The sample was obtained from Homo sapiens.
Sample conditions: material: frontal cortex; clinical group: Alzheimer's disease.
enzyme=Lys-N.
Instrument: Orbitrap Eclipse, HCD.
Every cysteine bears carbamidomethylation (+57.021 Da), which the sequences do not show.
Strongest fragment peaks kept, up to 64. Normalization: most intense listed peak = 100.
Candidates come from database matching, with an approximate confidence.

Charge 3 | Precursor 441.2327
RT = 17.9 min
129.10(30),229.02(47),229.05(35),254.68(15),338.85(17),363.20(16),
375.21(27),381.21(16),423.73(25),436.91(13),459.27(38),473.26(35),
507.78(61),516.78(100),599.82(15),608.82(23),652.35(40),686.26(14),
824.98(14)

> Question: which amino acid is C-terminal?
That is serine (S).

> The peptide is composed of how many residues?
It contains 12 residues.

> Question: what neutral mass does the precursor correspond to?
Subtract 1.00728 from the m/z and multiply the result by 3: 1320.676 Da.

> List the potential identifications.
{"KTERHPPVSPSS": "99%"}

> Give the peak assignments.
mz,ion
652.35,b(5)
375.21,b(6) 2+
423.73,b(7) 2+
473.26,b(8) 2+
516.78,b(9) 2+
608.82,b(11) 2+
507.78,b(9)-H2O 2+
599.82,b(11)-H2O 2+
381.21,PPVS internal

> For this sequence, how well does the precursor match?
m/z calculated: 441.2335. Resulting error: -1.8 ppm.

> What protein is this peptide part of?
Ankyrin-2 (ANK2, Q01484), residues 1838 to 1849.